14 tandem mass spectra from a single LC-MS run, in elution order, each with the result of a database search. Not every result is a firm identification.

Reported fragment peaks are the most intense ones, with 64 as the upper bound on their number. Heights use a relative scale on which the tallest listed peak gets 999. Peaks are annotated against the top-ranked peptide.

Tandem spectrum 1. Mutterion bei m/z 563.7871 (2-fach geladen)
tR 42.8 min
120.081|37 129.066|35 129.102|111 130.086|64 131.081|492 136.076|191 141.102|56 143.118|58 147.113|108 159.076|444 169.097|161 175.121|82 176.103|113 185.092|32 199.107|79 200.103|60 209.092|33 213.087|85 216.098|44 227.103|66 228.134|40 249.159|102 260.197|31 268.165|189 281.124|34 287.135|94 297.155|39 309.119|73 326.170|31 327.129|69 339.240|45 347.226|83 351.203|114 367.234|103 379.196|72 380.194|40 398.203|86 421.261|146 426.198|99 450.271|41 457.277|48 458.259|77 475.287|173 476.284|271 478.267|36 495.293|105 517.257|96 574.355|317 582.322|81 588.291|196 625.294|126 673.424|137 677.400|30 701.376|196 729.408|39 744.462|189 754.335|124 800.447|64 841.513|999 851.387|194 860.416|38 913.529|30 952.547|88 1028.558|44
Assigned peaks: 175.121: y1+, 309.119: b4-H2O+, 327.129: b4+, 398.203: a5+, 426.198: b5+, 517.257: y5+, 588.291: y6+, 701.376: y7+, 800.447: y8+
Match: [Glu->pyro-Glu]-EGTGVIAGGPMR (prob. 0.40)

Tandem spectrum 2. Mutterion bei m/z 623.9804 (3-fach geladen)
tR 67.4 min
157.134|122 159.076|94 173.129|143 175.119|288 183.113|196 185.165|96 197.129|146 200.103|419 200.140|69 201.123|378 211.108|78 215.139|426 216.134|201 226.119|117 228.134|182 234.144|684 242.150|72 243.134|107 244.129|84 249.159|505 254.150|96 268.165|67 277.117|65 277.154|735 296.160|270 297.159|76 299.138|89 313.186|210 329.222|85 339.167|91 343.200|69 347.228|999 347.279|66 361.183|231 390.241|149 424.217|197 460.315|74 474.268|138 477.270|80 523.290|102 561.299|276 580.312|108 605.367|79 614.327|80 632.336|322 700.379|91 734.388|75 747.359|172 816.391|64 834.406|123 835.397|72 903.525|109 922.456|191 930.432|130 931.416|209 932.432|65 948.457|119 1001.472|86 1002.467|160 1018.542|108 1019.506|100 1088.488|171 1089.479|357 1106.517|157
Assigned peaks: 175.119: y1+, 197.129: a2+, 228.134: int(VGA), 242.150: int(GAI), 268.165: a3+, 296.160: b3+, 313.186: int(IAQ), 343.200: int(AISA), 361.183: y3+, 424.217: b4+, 474.268: y4+, 523.290: b5+, 561.299: y5+, 580.312: b6+, 614.327: y6-H2O+, 632.336: y6+, 747.359: y7+, 816.391: y8-H2O+, 834.406: y8+, 930.432: y9-H2O+, 931.416: y9-NH3+, 948.457: y9+, 1001.472: y10-H2O+, 1002.467: y10-NH3+, 1018.542: b11-H2O+, 1019.506: b11-NH3+, 1088.488: y11-H2O+, 1089.479: y11-NH3+, 1106.517: y11+
Match: [Glu->pyro-Glu]-EIAQVGAISANSDASIGER (prob. 0.25)

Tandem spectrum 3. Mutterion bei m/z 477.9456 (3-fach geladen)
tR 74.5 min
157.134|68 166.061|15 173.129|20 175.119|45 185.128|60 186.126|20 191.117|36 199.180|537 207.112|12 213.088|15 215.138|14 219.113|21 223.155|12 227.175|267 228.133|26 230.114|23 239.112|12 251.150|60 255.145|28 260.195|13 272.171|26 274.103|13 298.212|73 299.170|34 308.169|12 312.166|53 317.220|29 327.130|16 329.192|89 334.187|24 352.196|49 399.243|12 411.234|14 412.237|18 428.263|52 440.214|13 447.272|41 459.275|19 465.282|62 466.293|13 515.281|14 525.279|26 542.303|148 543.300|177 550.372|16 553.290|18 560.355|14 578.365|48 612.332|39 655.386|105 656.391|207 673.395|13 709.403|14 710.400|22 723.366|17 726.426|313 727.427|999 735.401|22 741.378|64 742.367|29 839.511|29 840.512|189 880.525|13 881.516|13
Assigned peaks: 223.155: a2+, 251.150: b2+, 260.195: y2+, 317.220: y3+, 334.187: b3-H2O+, 352.196: b3+, 447.272: b4-H2O+, 459.275: b8++, 465.282: b4+, 515.281: y5+, 550.372: a5+, 560.355: b5-H2O+, 578.365: b5+, 612.332: y6+, 723.366: y7-H2O+, 741.378: y7+
Match: IHTLIIEPS[Dehydrated]EGLK (prob. 0.25) or IHTLIIEPSE[Dehydrated]GLK (prob. 0.15)

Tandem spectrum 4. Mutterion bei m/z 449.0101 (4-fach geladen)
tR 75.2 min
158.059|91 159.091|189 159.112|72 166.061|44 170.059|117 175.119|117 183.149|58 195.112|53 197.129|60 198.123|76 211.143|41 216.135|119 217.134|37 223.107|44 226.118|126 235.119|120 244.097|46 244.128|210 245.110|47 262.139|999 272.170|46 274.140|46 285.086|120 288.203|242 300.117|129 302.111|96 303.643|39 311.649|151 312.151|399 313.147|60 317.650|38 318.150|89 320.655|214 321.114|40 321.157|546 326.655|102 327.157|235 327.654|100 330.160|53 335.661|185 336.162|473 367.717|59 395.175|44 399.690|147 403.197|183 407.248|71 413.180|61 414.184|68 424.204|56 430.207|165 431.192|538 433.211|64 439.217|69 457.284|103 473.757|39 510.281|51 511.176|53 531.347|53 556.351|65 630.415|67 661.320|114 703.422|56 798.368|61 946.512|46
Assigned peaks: 175.119: y1+, 272.170: y2+, 367.717: b6++, 407.248: b3+, 457.284: y4+, 473.757: y9++, 510.281: b9++, 556.351: y5+, 703.422: y6+, 946.512: y9+
Match: RLHLVDLN[Deamidated]GAFVGKPR (prob. 0.30)

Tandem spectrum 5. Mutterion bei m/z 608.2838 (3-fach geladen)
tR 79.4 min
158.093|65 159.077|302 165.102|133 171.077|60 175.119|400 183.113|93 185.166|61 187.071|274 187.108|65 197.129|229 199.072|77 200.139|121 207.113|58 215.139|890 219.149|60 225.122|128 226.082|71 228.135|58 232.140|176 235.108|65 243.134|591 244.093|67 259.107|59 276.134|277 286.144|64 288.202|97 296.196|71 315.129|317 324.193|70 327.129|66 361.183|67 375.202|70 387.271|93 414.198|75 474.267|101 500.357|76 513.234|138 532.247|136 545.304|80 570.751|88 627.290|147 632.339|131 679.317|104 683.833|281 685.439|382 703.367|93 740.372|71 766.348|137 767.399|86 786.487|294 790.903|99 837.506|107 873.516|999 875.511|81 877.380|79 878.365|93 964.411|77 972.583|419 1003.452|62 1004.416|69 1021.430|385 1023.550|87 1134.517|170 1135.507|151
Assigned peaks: 158.093: y1-NH3+, 159.077: a2+, 175.119: y1+, 187.071: b2+, 315.129: b3+, 375.202: int(QVF), 414.198: b4+, 532.247: y4+, 679.317: y5+, 766.348: y6+, 877.380: y7-H2O+, 878.365: y7-NH3+, 964.411: y8+, 1021.430: y9+, 1134.517: y10+
Match: GEQVFQIGS[Dehydrated]ESFNNER (prob. 0.55) or GEQVFQIGSE[Dehydrated]SFNNER (prob. 0.35)
Protein's organism: Cupriavidus metallidurans

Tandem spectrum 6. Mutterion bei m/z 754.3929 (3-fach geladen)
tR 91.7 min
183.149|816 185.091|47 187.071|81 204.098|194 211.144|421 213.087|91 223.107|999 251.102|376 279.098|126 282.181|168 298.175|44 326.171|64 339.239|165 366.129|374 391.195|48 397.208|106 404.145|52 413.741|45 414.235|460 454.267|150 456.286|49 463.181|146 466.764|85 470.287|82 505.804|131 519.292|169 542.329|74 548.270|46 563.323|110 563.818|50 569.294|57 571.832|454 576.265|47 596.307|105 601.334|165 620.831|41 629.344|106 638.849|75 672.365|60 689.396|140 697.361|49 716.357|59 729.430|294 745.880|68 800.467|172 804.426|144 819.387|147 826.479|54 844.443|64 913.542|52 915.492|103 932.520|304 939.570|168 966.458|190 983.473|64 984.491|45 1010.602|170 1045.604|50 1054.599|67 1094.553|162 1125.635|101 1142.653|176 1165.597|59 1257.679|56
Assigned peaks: 211.144: b2-NH3+, 456.286: b4+, 596.307: y11++, 984.491: b20-NH3++
Match: VKIN[Deamidated]GNLGNSAVTSSLAEEVEK picked at isotope +1 (prob. 0.55)

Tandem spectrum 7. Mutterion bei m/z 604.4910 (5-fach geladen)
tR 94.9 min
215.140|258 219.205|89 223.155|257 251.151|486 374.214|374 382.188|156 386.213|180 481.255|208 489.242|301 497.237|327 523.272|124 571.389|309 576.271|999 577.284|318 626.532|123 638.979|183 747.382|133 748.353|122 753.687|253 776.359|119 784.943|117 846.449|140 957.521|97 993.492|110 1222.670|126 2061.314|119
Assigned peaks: 215.140: int(TL), 223.155: a2+, 251.151: b2+, 374.214: y3+, 382.188: b3+, 481.255: b4+, 489.242: y4+, 576.271: y5+, 753.687: b19+++
Match: HLMVLN[Deamidated]GDKEYTLHFNETDALSDAQR (prob. 0.70) or HLMVLNGDKEYTLHFN[Deamidated]ETDALSDAQR (prob. 0.20)
Protein's organism: Cupriavidus metallidurans

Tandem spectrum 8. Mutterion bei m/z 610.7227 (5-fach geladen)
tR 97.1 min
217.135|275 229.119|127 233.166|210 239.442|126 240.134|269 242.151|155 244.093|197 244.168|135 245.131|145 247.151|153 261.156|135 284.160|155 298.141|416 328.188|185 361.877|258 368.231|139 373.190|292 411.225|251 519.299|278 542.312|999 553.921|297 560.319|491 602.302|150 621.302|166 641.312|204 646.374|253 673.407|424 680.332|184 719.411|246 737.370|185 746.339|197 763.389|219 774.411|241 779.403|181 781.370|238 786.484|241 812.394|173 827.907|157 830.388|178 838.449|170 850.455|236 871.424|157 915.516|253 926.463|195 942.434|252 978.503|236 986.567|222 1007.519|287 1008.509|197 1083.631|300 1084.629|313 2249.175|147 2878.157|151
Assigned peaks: 242.151: int(VAA), 284.160: int(PVS), 298.141: int(PAE), 361.877: y9+++, 373.190: int(M[Oxidation]KP), 411.225: int(PAEL), 542.312: y9++, 560.319: y4+, 673.407: y5+, 786.484: y6+, 915.516: y7+, 942.434: b9+, 986.567: y8+, 1083.631: y9+, 1084.629: y9+ 13C
Match: DVAMHVAAM[Oxidation]KPVSLSADQVPAELIAK[Carbamidomethyl]ER (prob. 0.20) or DVAM[Oxidation]HVAAMKPVSLSADQVPAELIAK[Carbamidomethyl]ER (prob. 0.15)

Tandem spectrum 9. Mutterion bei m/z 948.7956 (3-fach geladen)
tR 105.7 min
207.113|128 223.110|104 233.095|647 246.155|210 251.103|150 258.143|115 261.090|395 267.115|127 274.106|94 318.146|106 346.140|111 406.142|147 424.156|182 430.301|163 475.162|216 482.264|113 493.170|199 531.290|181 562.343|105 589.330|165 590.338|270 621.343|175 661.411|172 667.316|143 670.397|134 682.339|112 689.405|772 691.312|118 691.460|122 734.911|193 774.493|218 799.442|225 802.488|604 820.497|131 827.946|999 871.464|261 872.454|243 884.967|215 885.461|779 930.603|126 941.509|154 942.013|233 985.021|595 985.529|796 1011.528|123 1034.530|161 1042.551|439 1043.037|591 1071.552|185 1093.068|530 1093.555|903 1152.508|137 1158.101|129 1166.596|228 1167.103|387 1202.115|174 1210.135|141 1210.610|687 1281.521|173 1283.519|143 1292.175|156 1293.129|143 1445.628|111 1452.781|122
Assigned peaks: 233.095: a2+, 261.090: b2+, 406.142: b3-H2O+, 424.156: b3+, 493.170: b4-H2O+, 621.343: y12++, 734.911: y14++, 799.442: y15++, 827.946: y16++, 871.464: y9+, 884.967: y17++, 885.461: y17++ 13C, 941.509: y18++, 942.013: y18++ 13C, 985.021: y19++, 985.529: y19++ 13C, 1042.551: y20++, 1093.068: y21++, 1158.101: y22-NH3++, 1166.596: y22++, 1167.103: y22++ 13C, 1210.135: y23++
Match: EMYSFTDSLNGENLTLRPEGTAAAVR picked at isotope +2 (prob. 0.75) or EMYSFTDSLN[Deamidated]GENLTLRPEGTAAAVR picked at isotope +1 (prob. 0.20)
Protein's organism: Cupriavidus metallidurans

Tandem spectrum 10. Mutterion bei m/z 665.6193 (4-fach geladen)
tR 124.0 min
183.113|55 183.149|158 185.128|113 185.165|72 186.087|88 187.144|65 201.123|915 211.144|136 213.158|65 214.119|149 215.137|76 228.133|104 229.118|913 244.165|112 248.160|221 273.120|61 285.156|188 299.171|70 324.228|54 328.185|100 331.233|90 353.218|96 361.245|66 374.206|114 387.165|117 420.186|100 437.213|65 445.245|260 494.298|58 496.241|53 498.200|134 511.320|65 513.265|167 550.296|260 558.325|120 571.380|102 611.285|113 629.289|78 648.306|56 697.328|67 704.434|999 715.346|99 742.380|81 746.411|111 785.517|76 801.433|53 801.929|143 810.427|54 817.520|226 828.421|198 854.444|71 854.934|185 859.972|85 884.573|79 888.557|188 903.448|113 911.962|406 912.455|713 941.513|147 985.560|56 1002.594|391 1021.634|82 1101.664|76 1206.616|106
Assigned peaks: 183.113: b2-NH3+, 248.160: y2+, 361.245: y3+, 511.320: y9++, 571.380: y5+, 697.328: b7-H2O+, 715.346: b7+, 746.411: y13++, 785.517: y7+, 801.433: y14-H2O++, 801.929: y14-NH3++, 810.427: b8-H2O+, 828.421: b8+, 859.972: y15++, 884.573: y8+, 941.513: b9+, 1021.634: y9+
Match: AKPDGYT[Dehydrated]LLVQYSGYHVITPLLTK (prob. 0.25) or AKPD[Dehydrated]GYTLLVQYSGYHVITPLLTK (prob. 0.15)

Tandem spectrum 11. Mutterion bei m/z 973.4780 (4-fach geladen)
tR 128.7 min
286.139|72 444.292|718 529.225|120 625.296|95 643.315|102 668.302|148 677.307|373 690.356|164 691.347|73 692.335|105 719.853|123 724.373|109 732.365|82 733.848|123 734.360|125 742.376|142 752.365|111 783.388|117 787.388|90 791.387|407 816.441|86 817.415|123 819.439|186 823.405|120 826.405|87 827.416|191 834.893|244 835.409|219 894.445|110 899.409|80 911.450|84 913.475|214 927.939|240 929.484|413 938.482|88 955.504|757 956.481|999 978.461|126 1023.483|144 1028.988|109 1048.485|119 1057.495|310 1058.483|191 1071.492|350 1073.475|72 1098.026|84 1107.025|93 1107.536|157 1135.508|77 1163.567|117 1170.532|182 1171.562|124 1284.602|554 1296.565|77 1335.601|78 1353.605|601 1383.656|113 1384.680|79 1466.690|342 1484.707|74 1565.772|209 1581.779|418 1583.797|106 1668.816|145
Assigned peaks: 286.139: int(DGI), 668.302: b13-H2O++, 677.307: b13++, 690.356: y5+, 692.335: y11++, 724.373: a6+, 733.848: b14++, 734.360: b6-H2O+, 752.365: b6+, 783.388: b15++, 791.387: y13++, 823.405: b7+, 826.405: y14-NH3++, 827.416: y6+, 834.893: y14++, 894.445: b8+, 899.409: y15++, 927.939: y16++, 956.481: y7+, 978.461: y17++, 1023.483: b9+, 1028.988: y18++, 1048.485: y19-H2O++, 1057.495: y19++, 1071.492: y8+, 1098.026: y20-H2O++, 1107.025: y20++, 1107.536: y20++ 13C, 1163.567: y21++, 1284.602: y10+, 1296.565: b12+, 1335.601: b13-H2O+, 1353.605: b13+, 1383.656: y11+, 1466.690: b14+, 1484.707: y12+, 1565.772: b15+, 1581.779: y13+, 1668.816: y14+
Match: ALIDW[Oxidation]HAAEGTDGIVIVGTTGESPTVNVDEHC[Carbamidomethyl]ELIR (prob. 0.65) or ALIDWH[Oxidation]AAEGTDGIVIVGTTGESPTVNVDEHC[Carbamidomethyl]ELIR (prob. 0.05)

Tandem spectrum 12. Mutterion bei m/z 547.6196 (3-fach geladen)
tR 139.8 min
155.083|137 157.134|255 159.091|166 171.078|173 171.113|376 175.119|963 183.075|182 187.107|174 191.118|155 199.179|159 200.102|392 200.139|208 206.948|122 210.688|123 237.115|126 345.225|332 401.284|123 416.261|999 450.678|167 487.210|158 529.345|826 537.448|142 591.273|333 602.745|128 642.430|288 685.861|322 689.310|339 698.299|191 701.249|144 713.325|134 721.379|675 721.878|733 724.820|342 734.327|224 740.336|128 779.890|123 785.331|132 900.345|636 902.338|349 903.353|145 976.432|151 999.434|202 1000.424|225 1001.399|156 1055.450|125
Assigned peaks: 171.113: int(GL), 175.119: y1+, 183.075: b2-NH3+, 200.102: b2+, 345.225: y3+, 416.261: y4+, 529.345: y5+, 642.430: y6+, 685.861: y12++, 721.379: y13++, 721.878: y13++ 13C, 785.331: b7+, 900.345: b8+, 999.434: b9+
Match: AQAFVMDDVLLAGLR with a sodium ion in place of a proton (+21.982 Da); the site is not settled (prob. 0.90)
Protein's organism: Cupriavidus metallidurans

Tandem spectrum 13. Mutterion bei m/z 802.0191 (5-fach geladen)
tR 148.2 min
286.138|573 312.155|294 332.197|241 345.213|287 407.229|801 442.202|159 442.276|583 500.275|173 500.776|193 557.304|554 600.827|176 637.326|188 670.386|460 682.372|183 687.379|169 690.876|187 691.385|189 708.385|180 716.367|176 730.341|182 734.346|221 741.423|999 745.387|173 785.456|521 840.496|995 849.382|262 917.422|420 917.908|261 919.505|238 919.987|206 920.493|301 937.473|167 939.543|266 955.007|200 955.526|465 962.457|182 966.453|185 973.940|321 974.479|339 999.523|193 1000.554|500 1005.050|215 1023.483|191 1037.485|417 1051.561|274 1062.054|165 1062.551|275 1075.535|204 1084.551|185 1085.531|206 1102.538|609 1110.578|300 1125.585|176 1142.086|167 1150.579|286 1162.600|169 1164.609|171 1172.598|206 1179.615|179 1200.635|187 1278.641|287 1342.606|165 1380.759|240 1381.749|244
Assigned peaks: 407.229: y3+, 682.372: y12++, 708.385: y6+, 919.987: y16++, 920.493: y16++ 13C, 1005.050: y18++, 1051.561: y9+, 1062.551: b31+++, 1075.535: b22-H2O++, 1084.551: b22++, 1162.600: y10-NH3+, 1172.598: b12+, 1179.615: y10+, 1200.635: b35+++, 1278.641: b25++
Match: ANSSK[Carboxymethyl]LSLANAGIGSASHLC[Carbamidomethyl]GLLFQSAIQTELTTVPYK (prob. 0.30)

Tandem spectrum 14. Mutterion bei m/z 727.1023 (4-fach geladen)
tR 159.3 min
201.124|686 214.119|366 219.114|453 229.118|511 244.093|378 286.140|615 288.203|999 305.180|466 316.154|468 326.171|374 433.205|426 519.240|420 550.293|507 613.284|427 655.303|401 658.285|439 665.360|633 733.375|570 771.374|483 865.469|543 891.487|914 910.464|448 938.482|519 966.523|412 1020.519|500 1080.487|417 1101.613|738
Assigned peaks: 201.124: b2+, 214.119: int(AAA), 286.140: int(VAD), 316.154: b3+, 519.240: y4+, 655.303: b6-NH3+, 733.375: y6+, 771.374: b7+
Match: SLDLDQVVADAQAAFAAANDNATLENEK picked at isotope +1 (prob. 0.60)

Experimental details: The sample is from Cupriavidus metallidurans CH34. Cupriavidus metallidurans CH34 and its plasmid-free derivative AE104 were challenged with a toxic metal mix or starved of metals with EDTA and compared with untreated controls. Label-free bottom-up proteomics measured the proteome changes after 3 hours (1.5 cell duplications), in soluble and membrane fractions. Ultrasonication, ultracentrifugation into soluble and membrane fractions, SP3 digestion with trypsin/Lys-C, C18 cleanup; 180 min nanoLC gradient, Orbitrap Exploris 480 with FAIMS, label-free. Experimental condition: medium: Tris-buffered mineral salt medium with sodium gluconate. Peptides were produced with trypsin as the protease. Instrument: Orbitrap Exploris 480 (fragmentation by HCD).